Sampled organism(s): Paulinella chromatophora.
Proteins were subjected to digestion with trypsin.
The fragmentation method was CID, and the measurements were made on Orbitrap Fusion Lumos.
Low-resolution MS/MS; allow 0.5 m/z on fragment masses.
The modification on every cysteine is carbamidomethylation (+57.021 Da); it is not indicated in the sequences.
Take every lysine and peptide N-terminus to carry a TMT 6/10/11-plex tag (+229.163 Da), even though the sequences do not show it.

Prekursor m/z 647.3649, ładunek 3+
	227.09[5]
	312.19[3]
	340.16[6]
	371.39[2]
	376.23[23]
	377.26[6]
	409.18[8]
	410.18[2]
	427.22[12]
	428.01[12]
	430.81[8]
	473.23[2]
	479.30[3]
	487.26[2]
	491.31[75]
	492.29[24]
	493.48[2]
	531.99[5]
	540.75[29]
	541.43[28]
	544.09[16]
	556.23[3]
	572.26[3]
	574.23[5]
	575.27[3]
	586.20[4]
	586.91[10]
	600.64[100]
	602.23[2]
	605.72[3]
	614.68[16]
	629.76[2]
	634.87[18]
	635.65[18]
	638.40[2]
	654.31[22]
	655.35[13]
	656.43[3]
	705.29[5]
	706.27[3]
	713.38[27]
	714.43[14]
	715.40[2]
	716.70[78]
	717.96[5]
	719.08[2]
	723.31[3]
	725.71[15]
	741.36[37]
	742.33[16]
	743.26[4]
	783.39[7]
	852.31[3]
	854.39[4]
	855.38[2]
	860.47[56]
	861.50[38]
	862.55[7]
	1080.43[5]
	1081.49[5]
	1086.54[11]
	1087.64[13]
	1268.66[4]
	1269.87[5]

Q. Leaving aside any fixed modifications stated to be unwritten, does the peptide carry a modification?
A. None.

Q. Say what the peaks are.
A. {"y1": 376.23, "y1 isotope": 377.26, "y5²⁺": 428.01, "y2-H2O": 473.23, "b6²⁺": 479.30, "b2": 487.26, "y2": 491.31, "y7²⁺": 540.75, "b7²⁺": 544.09, "a3": 572.26, "b8²⁺": 600.64, "y8²⁺": 614.68, "b9-H2O²⁺": 634.87, "y3": 654.31, "b4": 713.38, "b4 isotope": 714.43, "b10-H2O²⁺": 716.70, "y4-H2O": 723.31, "b10²⁺": 725.71, "y4": 741.36, "y4 isotope": 742.33, "y5": 854.39, "y5 isotope": 855.38, "b5": 860.47, "b5 isotope": 861.50, "y7": 1080.43, "b7": 1086.54, "b9-H2O": 1268.66}

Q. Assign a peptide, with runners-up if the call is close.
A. EQIIFPEISYDK (confident)

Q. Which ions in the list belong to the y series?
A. y1, y2, y3, y4, y5, y7 and y8.